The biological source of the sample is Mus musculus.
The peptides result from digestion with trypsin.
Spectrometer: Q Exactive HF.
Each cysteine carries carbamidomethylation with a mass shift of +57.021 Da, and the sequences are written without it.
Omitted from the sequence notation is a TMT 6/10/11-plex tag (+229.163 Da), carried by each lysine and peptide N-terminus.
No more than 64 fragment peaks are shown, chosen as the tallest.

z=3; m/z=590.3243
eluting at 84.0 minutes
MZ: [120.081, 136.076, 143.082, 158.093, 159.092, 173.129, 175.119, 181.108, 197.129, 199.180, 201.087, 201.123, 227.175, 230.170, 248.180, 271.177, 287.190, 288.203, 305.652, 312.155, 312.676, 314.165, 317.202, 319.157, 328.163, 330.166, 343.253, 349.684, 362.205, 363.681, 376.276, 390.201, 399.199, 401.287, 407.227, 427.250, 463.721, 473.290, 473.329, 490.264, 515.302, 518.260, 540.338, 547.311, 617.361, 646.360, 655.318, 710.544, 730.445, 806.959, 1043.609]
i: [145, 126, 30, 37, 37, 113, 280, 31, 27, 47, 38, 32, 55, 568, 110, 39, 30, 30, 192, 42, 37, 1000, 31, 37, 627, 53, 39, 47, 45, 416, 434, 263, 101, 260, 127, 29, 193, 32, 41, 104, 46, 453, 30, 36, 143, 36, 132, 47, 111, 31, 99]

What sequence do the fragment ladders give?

Precursor at m/z 590.3243 and 3+, hence neutral mass 1767.951 Da.

From a start of water plus a proton (19.018), the y ions read from the C-terminal end:
y1 175.119: +156.101 = R
y2 288.203: +113.084 = L/I
y3 401.287: +113.084 = L/I
y5 617.361: +216.074 = possibly D + T, or E + S (order not shown)
y6 730.445: +113.084 = L/I
y? 1043.609: +313.164 = an unresolved gap
What remains between the final y ion and the whole peptide (MH+)? 725.35 = an unresolved gap

b ladder, read from the N-terminal end, beginning with a proton (1.007):
b1 390.201: +389.194 = C(+57.02) with the terminal +229.16
b2 518.260: +128.059 = Q
b3 655.318: +137.058 = H

The complement of y 1043.609 lies 71.04 from b 655.318: A

These singly charged ions give only part of the sequence: CQHA<313.164>L<216.074>LLR. Any L could be I.

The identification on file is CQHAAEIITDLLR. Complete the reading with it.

AEI accounts for the 313.164 gap (calc. 313.164).
TD accounts for the 216.074 gap (calc. 216.075).
The whole peptide comes to 1767.950 Da, against 1767.951 measured.

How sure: almost certain, 99%
Matched peaks: 328.163 = b3 2+, 230.170 = whole tag, 518.260 = b2, 363.681 = b4 2+, 175.119 = y1, 390.201 = b1, 401.287 = y3, 463.721 = b6 2+, 617.361 = y5, 655.318 = b3, 730.445 = y6, 490.264 = a2, 399.199 = b5 2+, 1043.609 = y9, 227.175 = int II, 330.166 = int ITD, 199.180 = int II-CO, 362.205 = a1, 312.155 = int ITD-H2O, 271.177 = y2-NH3, 201.087 = int AE, 319.157 = b3-H2O 2+, 158.093 = y1-NH3, 288.203 = y2, 143.082 = int AA